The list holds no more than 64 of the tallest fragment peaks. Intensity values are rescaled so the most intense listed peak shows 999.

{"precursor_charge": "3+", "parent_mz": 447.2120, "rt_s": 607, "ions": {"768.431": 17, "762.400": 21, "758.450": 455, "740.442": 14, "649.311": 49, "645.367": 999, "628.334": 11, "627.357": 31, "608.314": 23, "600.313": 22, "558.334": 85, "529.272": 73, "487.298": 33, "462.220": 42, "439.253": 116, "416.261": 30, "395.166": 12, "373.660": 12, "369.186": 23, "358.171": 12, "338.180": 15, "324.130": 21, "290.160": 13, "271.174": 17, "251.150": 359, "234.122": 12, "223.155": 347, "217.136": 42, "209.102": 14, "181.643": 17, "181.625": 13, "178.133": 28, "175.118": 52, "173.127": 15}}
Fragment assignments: y1+ = 175.118, y5+ = 529.272, y6+ = 600.313, y7++ = 369.186, y9++ = 462.220, y3-NH3+ = 358.171
Proposed peptides:
- ESSIGEHAPGAER [very likely, 90%]
Modified residues: none
Monoisotopic mass: 1338.6164 Da
Precursor error: -1.7 ppm
Matched intensity: 7%
Cleavages seen: 5 of 12
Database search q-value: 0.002
Protein: Inhibitor of glycogen debranching 1 (IGD1, P43598)
Protein's organism: Saccharomyces cerevisiae

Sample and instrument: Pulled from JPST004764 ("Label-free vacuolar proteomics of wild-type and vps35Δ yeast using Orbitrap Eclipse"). Organism: Saccharomyces cerevisiae. The study asks which proteins, especially retromer cargoes, accumulate in the vacuole when the retromer subunit Vps35 is missing. Vacuoles were isolated from wild-type and vps35 deletion budding yeast grown to stationary phase and compared by label-free proteomics. Conditions of this sample: strain: BY4741; material: isolated vacuoles; genotype: vps35 deletion; time: stationary phase. Peptides were generated by digestion with trypsin. Spectra from Orbitrap Eclipse, fragmentation method HCD.